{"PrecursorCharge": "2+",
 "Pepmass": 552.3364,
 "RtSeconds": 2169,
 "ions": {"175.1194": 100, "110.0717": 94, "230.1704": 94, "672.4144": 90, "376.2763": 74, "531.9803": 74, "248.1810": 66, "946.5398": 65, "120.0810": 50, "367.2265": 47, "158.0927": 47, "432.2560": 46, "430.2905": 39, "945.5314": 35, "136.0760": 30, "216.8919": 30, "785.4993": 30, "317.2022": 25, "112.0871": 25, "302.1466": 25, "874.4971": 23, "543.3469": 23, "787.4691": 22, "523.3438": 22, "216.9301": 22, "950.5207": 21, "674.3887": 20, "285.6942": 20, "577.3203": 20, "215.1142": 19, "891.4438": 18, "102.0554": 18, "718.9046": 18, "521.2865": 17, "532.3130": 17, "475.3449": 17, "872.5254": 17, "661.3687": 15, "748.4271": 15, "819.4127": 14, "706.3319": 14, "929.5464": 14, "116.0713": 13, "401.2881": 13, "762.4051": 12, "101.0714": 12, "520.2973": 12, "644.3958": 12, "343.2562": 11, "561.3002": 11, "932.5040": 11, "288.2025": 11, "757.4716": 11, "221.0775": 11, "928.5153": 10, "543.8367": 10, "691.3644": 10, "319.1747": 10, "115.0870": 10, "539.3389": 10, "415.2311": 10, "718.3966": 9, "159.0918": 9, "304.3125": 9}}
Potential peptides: {"(tmt)-SLLEISGR": "very strong"}
Elemental formula: C45[13C]4H87N12[15N]O15
Calculated monoisotopic mass: 1102.6549 Da
Error: +3.0 ppm
Matched intensity: 38%
From protein: MTOR-associated protein MEAK7 (Meak7, A0ABK0LQB5)
Position in protein: 506-513
Protein's organism: Rattus norvegicus
Order not fixed by the main ion series: none
Explained peaks: [(102.0554, "E immonium"), (112.0871, "R-17 immonium"), (158.0927, "y1-17"), (175.1194, "y1"), (215.1142, "y2-17"), (230.1704, "whole tag"), (302.1466, "y3-17"), (317.2022, "b1"), (319.1747, "y3"), (415.2311, "y4-17"), (430.2905, "b2"), (432.2560, "y4"), (561.3002, "y5"), (672.4144, "b4"), (674.3887, "y6"), (785.4993, "b5"), (787.4691, "y7"), (872.5254, "b6"), (929.5464, "b7")]

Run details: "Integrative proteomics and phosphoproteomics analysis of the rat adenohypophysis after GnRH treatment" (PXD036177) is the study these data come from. Sample organism: Rattus norvegicus. Conditions of this sample: material: adenohypophysis; multiplexed conditions: negative control and GnRH (gonadorelin) treated. Protease for the digest: trypsin. Instrument: Q Exactive HF; fragmentation: HCD.